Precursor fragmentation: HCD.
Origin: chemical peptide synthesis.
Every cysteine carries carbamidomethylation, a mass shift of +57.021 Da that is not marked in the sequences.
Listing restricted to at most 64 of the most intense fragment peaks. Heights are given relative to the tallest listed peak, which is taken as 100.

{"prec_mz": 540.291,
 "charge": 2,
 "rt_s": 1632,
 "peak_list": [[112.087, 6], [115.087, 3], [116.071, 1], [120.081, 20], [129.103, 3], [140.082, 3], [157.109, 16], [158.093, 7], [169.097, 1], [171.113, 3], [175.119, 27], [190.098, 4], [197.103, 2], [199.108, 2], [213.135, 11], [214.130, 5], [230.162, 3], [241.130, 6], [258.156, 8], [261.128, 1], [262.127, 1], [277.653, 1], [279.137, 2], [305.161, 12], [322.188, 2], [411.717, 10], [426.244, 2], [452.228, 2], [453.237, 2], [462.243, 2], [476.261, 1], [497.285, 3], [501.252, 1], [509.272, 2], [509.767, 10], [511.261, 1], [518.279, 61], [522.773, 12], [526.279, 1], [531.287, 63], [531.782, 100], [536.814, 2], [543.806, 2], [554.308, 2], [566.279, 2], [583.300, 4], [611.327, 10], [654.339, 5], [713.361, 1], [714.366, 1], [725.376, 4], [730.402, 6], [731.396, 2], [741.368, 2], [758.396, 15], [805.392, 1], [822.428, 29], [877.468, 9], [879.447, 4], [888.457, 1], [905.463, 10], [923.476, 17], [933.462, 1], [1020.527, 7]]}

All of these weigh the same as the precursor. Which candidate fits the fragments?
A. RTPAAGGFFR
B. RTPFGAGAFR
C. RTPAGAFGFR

A: RTPAAGGFFR. Matched b and y ion counts: 19 for A, 11 for B and 16 for C.

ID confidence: 0.99
Peak assignments: 531.78 parent-NH3++, 531.29 parent-H2O++, 822.43 y8+, 175.12 y1+, 120.08 imm F, 923.48 y9+, 157.11 y1-H2O+, 758.40 b8+, 305.16 y2-NH3+, 905.46 b9+, 411.72 y8++, 611.33 b7+, 877.47 a9+, 258.16 b2+, 158.09 y1-NH3+, 730.40 a8+, 112.09 imm R-NH3, 241.13 b2-NH3+, 654.34 y6+, 583.30 y5+, 725.38 y7+, 230.16 a2+, 497.29 b5+, 171.11 internal TP-CO, 554.31 b6+, 199.11 internal TP, 452.23 y3-NH3+, 453.24 b9++, 322.19 y2+, 426.24 b4+, 741.37 b8-NH3+, 462.24 y9++, 566.28 y5-NH3+, 526.28 y4+, 169.10 internal PA, 277.65 b6++